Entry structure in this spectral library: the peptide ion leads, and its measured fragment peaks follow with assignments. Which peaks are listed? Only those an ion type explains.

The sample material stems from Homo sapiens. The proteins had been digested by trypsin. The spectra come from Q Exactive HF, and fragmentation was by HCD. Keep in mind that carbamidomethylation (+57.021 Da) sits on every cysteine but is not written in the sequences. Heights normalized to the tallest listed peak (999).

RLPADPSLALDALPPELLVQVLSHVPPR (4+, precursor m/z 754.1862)
300.156 / 79 "int ALD"
369.224 / 205 "y3"
416.738 / 97 "b8-H2O++"
425.739 / 62 "b8++"
461.262 / 198 "b9++"
517.802 / 56 "b10++"
553.309 / 187 "b5"
560.999 / 149 "y15+++"
575.321 / 91 "b11++"
610.835 / 64 "b12++"
692.381 / 63 "y6"
719.389 / 123 "b7-H2O"
737.406 / 122 "b7"
792.461 / 60 "y14++"
805.466 / 60 "y7"
840.993 / 999 "y15++"
850.485 / 140 "b8"
904.540 / 52 "y8"
921.513 / 251 "b9"
1015.559 / 68 "y9-NH3"
1032.599 / 102 "y9"
1131.674 / 85 "y10"
1149.621 / 67 "b11"
1220.664 / 132 "b12"
1244.743 / 49 "y11"
1333.745 / 86 "b13"
1583.931 / 51 "y14"
Probability: 0.99